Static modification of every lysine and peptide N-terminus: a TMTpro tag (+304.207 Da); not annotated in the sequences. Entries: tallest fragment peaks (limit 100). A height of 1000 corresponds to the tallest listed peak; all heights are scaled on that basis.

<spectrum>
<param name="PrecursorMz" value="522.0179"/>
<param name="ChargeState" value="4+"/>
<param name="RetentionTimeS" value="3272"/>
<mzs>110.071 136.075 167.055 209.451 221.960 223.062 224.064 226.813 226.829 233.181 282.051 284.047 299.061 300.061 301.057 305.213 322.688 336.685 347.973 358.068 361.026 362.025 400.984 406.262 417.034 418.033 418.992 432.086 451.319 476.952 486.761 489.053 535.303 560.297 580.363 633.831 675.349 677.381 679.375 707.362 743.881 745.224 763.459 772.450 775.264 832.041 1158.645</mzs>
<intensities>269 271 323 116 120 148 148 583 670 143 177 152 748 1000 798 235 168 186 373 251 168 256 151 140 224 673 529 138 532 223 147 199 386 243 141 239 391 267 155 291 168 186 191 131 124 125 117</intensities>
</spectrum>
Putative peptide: TEHM[Oxidation]FFGADRIDAVR
Confidence: very likely
Monoisotopic mass: 2084.0434 Da | Matched intensity: 14% | Cleavages seen: 6 of 14 | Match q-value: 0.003 | Source protein: Pyruvate, phosphate dikinase (ppdK, Q6MNT6) | Residues: 589-603 | Organism: Bdellovibrio bacteriovorus
Fragment ions: 110.071 immonium H; 305.213 cleaved tag; 336.685 b3^2+; 406.262 b1; 486.761 y9^2+; 535.303 b2; 560.297 y10^2+; 633.831 y11^2+

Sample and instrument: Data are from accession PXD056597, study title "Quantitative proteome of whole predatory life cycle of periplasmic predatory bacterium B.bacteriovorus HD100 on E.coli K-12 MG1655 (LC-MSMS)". Biological source: Bdellovibrio bacteriovorus HD100. Sample details: strain: HD100 and K-12 MG1655; material: cell pellet; genotype: wild type; medium: Ca/HEPES buffer. The peptides result from digestion with trypsin. Spectra were acquired on Orbitrap Fusion Lumos.